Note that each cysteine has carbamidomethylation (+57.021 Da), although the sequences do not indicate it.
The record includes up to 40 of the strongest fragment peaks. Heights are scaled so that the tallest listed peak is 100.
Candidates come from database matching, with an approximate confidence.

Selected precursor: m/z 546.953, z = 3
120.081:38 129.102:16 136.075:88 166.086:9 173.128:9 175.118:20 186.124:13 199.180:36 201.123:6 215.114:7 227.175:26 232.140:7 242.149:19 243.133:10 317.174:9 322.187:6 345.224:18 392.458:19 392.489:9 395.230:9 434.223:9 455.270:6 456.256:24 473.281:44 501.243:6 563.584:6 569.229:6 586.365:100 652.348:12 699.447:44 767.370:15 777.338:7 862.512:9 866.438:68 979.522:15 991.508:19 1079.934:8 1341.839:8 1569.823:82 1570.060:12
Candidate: LEEQYNYLLQLGR (99%)
Modifications: none | Molecular formula: C74H115N19O23 | Explained intensity: 46% | Cleavages seen: 8 of 12 | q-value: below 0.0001 | Protein: Spectrin alpha chain (A0A5K4F8H0) | Taxon: Schistosoma mansoni | Observed mass: 1637.837 Da | Residues the ladder does not order: L1-E2, E3-N6
Fragment annotation:
586.365 → y5
136.075 → imm. Y
473.281 → y4
699.447 → y6
456.256 → y4-NH3
175.118 → y1
242.149 → int LQ
345.224 → y3
243.133 → b2
862.512 → y7
232.140 → y2
777.338 → b6
215.114 → y2-NH3
455.270 → y4-H2O
Likely co-fragmented peptide: ILVDWAFTK [z=2] - b2 227.175, y3 395.230, y5 652.348, y6 767.370, y7 866.438, y8 979.522

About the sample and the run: This sample is of Schistosoma mansoni origin. The sample: material: esophageal fragment of adult worm; time: adult, 45 days after mouse infection. Proteolysis: trypsin. Mass spectrometer used: Q Exactive HF.